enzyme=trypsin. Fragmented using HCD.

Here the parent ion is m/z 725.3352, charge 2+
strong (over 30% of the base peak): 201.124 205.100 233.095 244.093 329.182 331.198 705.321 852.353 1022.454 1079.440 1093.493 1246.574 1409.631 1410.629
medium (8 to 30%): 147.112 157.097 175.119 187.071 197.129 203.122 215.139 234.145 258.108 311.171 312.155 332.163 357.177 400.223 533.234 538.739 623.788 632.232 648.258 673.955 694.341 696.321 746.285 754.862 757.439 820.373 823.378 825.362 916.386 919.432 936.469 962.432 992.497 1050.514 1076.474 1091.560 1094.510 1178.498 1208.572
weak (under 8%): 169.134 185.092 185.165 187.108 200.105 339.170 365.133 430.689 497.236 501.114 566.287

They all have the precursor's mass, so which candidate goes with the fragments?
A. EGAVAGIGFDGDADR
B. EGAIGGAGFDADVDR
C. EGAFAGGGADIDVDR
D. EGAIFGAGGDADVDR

Candidate A: EGAVAGIGFDGDADR. Series b and y, matched ions: 9 for A, 4 for B, 4 for C and 3 for D.

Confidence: high, 99%
Fragment assignments: {"y1": 175.119, "b2": 187.071, "internal GDA": 244.093, "b3": 258.108, "a4": 329.182, "b4-H2O": 339.170, "b4": 357.177, "y5": 533.234, "y11-NH3^2": 538.739, "y13-NH3^2": 623.788, "y6": 648.258, "y8": 852.353, "y10": 1022.454, "y11-NH3": 1076.474, "y11": 1093.493, "y13-NH3": 1246.574}